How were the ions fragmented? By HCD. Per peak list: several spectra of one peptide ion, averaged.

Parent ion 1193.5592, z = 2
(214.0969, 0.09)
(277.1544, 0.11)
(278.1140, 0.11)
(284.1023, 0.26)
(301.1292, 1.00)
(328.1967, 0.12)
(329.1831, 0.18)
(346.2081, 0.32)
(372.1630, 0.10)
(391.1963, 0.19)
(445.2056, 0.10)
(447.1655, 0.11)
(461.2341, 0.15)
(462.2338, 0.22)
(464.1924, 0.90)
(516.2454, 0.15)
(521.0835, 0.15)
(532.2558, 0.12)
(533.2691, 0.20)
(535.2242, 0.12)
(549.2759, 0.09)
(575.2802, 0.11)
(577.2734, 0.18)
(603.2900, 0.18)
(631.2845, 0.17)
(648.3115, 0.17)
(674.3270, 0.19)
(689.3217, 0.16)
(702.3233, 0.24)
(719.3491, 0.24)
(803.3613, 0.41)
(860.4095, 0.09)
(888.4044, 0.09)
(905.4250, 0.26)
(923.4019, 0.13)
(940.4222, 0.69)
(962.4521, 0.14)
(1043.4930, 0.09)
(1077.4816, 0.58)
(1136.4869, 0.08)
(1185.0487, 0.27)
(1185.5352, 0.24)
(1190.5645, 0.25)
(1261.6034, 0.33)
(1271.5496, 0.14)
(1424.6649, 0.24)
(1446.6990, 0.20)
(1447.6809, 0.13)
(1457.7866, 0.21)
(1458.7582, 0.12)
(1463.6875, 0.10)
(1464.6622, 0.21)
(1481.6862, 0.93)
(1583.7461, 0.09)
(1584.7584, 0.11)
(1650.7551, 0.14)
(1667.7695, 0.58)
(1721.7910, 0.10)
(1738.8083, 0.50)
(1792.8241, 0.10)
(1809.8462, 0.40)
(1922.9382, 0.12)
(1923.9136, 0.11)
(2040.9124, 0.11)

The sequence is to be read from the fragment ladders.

Precursor record: m/z 1193.5592 | charge 2+ | neutral mass 2385.104 Da.

y ions read from the C-terminal end; the starting point is water plus a proton (19.018):
y 346.2081: +327.1903 = an unassigned stretch
y 461.2341: +115.0260 = D
y 575.2802: +114.0461 = N
y 689.3217: +114.0415 = N
y 803.3613: +114.0396 = N
y 940.4222: +137.0609 = H
y 1077.4816: +137.0594 = H
y 1190.5645: +113.0829 = L/I
y 1261.6034: +71.0389 = A
y 1424.6649: +163.0615 = Y
y 1481.6862: +57.0213 = G
y 1667.7695: +186.0833 = W
y 1738.8083: +71.0388 = A
y 1809.8462: +71.0379 = A
y 1922.9382: +113.0920 = L/I
Delta (MH+ - last y): 463.17 = an unassigned stretch

Start at 1.007 (a proton) and follow the b series from the N-terminus:
b2 301.1292: +300.1219 = a mass that would fit H + Y, or N + W
b3 464.1924: +163.0632 = Y
b4 577.2734: +113.0810 = L/I
b5 648.3115: +71.0381 = A
b6 719.3491: +71.0376 = A
b7 905.4250: +186.0759 = W
b8 962.4521: +57.0271 = G
b 1446.6990: +484.2469 = an unassigned stretch
b 1583.7461: +137.0471 = H
b 2040.9124: +457.1663 = an unassigned stretch
The last b ion falls 327.19 short of MH+ minus water, which corresponds to an unassigned stretch

These singly charged ions give only part of the sequence: (300.1219 Da)YLAAWGYALHHNNND(327.1903 Da). L = Leu or Ile.

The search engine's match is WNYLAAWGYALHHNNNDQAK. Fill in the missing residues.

300.1219 = WN (calculated 300.122)
327.1903 = QAK (calculated 327.191)
The whole peptide comes to 2385.104 Da, against 2385.104 measured.

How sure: very high, 99%
Peak annotations: 346.2081 = y(3) | 461.2341 = y(4) | 575.2802 = y(5) | 689.3217 = y(6) | 803.3613 = y(7) | 940.4222 = y(8) | 1077.4816 = y(9) | 1190.5645 = y(10) | 1261.6034 = y(11) | 1424.6649 = y(12) | 1481.6862 = y(13) | 1667.7695 = y(14) | 1738.8083 = y(15) | 1809.8462 = y(16) | 1922.9382 = y(17) | 1043.4930 = y(18)^2 | 301.1292 = b(2) | 464.1924 = b(3) | 577.2734 = b(4) | 648.3115 = b(5) | 719.3491 = b(6) | 905.4250 = b(7) | 962.4521 = b(8) | 1446.6990 = b(12) | 1583.7461 = b(13) | 2040.9124 = b(17) | 328.1967 = y(3)-18 | 329.1831 = y(3)-17 | 923.4019 = y(8)-17 | 1463.6875 = y(13)-18 | 1464.6622 = y(13)-17 | 1650.7551 = y(14)-17 | 1721.7910 = y(15)-17 | 1792.8241 = y(16)-17 | 284.1023 = b(2)-17 | 447.1655 = b(3)-17 | 702.3233 = b(6)-17 | 888.4044 = b(7)-17 | 549.2759 = a(4) | 1185.0487 = prec-17^2 | 277.1544 = internal YL | 278.1140 = internal NY | 391.1963 = internal NYL | 462.2338 = internal NYLA | 1185.5352 = prec-17^2 M+1 | 1447.6809 = b(12) M+1 | 1584.7584 = b(13) M+1 | 1923.9136 = y(17) M+1